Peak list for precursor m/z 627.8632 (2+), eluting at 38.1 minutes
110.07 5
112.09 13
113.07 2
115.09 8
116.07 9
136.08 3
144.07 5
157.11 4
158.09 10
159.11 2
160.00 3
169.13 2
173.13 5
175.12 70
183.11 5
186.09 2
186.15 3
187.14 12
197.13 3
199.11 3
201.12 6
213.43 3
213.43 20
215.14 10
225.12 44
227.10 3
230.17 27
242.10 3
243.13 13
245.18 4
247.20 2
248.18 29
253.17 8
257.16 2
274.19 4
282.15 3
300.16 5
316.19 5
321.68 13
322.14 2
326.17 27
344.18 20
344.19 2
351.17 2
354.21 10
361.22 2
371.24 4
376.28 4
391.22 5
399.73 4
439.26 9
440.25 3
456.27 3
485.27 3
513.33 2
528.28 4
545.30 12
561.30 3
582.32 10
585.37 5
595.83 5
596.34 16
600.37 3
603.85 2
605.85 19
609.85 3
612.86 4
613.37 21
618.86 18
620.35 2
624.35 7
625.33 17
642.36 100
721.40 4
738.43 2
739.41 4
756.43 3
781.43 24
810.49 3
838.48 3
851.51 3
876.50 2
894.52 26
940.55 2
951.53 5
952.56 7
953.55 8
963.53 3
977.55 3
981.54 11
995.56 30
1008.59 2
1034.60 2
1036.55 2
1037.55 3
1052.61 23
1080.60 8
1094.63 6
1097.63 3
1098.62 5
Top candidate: [Acetyl]-TVTLRPPSSVR [confident, 99%]
Chemical formula: C54H95N17O17 | Theoretical neutral mass: 1253.7092 Da | Explained intensity: 66% | Species: Synechococcus elongatus
Assignments: 112.09 -> Imm-R-NH3, 116.07 -> a1, 144.07 -> b1, 157.11 -> y1-H2O, 158.09 -> y1-NH3, 173.13 -> internal VT-CO, 175.12 -> y1, 183.11 -> internal VT-H2O, 201.12 -> internal VT, 215.14 -> a2, 225.12 -> b2-H2O, 243.13 -> b2, 257.16 -> y2-NH3, 274.19 -> y2, 282.15 -> internal PPS, 316.19 -> a3, 321.68 -> y6++, 326.17 -> b3-H2O, 344.18 -> b3, 344.19 -> y3-NH3, 361.22 -> y3, 371.24 -> internal TLR, 391.22 -> y7-NH3++, 399.73 -> y7++, 439.26 -> b4-H2O, 456.27 -> y8++, 528.28 -> y5-NH3, 545.30 -> y5, 585.37 -> a5, 596.34 -> b5-NH3, 613.37 -> b5, 618.86 -> p-H2O++, 624.35 -> y6-H2O, 625.33 -> y6-NH3, 642.36 -> y6, 781.43 -> y7-NH3, 876.50 -> b8-H2O, 953.55 -> a9, 963.53 -> b9-H2O, 981.54 -> b9, 995.56 -> y9-NH3, 1052.61 -> a10, 1080.60 -> b10, 1094.63 -> y10-NH3

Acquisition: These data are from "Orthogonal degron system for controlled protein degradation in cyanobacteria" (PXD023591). Sample origin: Synechococcus elongatus PCC 7942 = FACHB-805. Conditions of this sample: strain: PCC 7942; method: TMT labelling, nanoLC-MS/MS Q Exactive HF-X, HCD DDA; mixed conditions: uninduced, 2 h induced, 4 h induced degron system (3 replicates each). Proteins were proteolysed with trypsin.